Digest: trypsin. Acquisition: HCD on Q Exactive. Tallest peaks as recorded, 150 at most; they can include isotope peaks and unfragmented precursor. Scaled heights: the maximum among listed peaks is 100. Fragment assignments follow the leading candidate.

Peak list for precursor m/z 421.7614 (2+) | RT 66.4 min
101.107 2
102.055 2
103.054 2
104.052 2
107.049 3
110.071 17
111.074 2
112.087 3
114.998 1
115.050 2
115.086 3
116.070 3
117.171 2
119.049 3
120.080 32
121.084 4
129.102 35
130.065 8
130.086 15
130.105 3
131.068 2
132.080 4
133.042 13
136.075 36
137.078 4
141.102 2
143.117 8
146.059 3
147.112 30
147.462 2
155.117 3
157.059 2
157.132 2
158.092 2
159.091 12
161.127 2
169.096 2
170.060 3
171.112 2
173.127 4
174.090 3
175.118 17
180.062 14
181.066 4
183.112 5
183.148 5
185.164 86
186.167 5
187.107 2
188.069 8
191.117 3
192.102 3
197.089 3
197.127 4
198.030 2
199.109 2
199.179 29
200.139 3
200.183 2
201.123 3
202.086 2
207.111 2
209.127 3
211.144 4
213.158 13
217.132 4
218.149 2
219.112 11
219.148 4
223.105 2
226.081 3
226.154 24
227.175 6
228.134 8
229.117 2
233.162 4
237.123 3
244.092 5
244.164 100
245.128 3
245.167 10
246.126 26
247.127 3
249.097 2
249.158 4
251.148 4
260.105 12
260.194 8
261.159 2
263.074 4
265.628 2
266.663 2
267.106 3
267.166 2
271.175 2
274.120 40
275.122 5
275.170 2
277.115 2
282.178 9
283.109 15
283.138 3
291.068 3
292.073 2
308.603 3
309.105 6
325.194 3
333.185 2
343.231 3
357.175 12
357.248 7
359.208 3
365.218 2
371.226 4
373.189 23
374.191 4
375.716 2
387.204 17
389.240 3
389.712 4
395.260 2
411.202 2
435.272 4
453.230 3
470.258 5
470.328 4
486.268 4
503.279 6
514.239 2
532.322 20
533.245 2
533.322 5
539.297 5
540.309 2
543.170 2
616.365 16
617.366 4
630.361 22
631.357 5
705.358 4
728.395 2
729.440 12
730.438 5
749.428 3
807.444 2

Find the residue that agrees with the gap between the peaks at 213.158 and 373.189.
A difference of 160.031 is observed; it matches cysteine (C) with carbamidomethylation, residue mass 160.031.

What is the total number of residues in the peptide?
It contains 7 residues.

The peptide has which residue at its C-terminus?
That is lysine (K).

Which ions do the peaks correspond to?
101.11,immonium K
129.10,y1-H2O+
130.09,y1-NH3+
130.11,y1-H2O+ isotope
133.04,immonium C(cam)
147.11,y1+
185.16,a2+
186.17,a2+ isotope
213.16,b2+
226.15,y2-H2O+
244.16,y2+
245.17,y2+ isotope
357.25,y3+
365.22,y6++
373.19,b3+
374.19,b3+ isotope
387.20,int. C(cam)LI
470.33,y4+
486.27,b4+
630.36,y5+

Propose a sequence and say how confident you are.
LVC(cam)LIPK (secure, 99%)